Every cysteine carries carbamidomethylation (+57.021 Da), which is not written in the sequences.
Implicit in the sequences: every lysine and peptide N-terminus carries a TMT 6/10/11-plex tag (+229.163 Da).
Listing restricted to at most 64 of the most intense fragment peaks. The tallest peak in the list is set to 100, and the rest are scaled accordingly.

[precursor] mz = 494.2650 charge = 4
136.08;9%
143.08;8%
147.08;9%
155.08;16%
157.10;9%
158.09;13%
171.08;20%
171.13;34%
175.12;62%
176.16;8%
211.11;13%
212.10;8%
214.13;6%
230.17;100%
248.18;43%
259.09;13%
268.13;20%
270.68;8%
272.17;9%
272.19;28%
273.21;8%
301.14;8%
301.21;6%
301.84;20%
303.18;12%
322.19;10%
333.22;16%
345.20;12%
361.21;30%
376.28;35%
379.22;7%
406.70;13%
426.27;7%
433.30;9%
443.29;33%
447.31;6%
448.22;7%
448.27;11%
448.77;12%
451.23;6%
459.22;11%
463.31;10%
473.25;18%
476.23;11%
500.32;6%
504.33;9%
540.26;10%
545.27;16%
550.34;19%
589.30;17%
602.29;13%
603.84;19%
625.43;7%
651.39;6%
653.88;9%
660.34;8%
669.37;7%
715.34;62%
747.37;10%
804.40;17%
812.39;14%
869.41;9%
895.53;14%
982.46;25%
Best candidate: RGPLGAGGPP[Oxidation]GPP[Oxidation]GPSGER (good, 90%)
Calculated monoisotopic mass: 1973.0282 Da | Mass error: +1.4 ppm | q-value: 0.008 | Source protein: Type I collagen (A0A3G1ZIU1) | Position in protein: 405-423 | Observed mass: 1973.031 Da
Fragment annotation:
136.08;9% ?
143.08;8% ?
147.08;9% ?
155.08;16% ?
157.10;9% ?
158.09;13% y1-NH3
171.08;20% ?
171.13;34% ?
175.12;62% y1
176.16;8% ?
211.11;13% ?
212.10;8% internal GGP
214.13;6% ?
230.17;100% whole tag
248.18;43% ?
259.09;13% ?
268.13;20% internal GPP[Oxidation]
270.68;8% b3²⁺
272.17;9% ?
272.19;28% ?
273.21;8% ?
301.14;8% ?
301.21;6% ?
301.84;20% ?
303.18;12% ?
322.19;10% ?
333.22;16% ?
345.20;12% ?
361.21;30% ?
376.28;35% ?
379.22;7% ?
406.70;13% y8²⁺
426.27;7% b2-NH3
433.30;9% ?
443.29;33% b2
447.31;6% ?
448.22;7% y4
448.27;11% b8²⁺
448.77;12% b8²⁺+i
451.23;6% ?
459.22;11% ?
463.31;10% ?
473.25;18% ?
476.23;11% ?
500.32;6% ?
504.33;9% ?
540.26;10% y11²⁺
545.27;16% y5
550.34;19% ?
589.30;17% ?
602.29;13% y6
603.84;19% ?
625.43;7% ?
651.39;6% ?
653.88;9% ?
660.34;8% ?
669.37;7% ?
715.34;62% y7
747.37;10% ?
804.40;17% ?
812.39;14% y8
869.41;9% y9
895.53;14% b8
982.46;25% y10

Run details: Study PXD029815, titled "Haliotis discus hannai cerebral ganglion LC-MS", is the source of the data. The sample was taken from Haliotis discus hannai. Ganglia lysed in urea/SDS buffer, trypsin digested, desalted, TMT 10-plex labelled, high-pH C18 fractionated into 10 fractions; EASY-nLC 1200 with Q Exactive HF-X, positive DDA, top-40 HCD. The sample: run type: fraction series; material: cerebral ganglion; time of day: 00:00 (group D) and 12:00 (group L) mixed in TMT set. Proteolysis: trypsin. Fragmentation: HCD.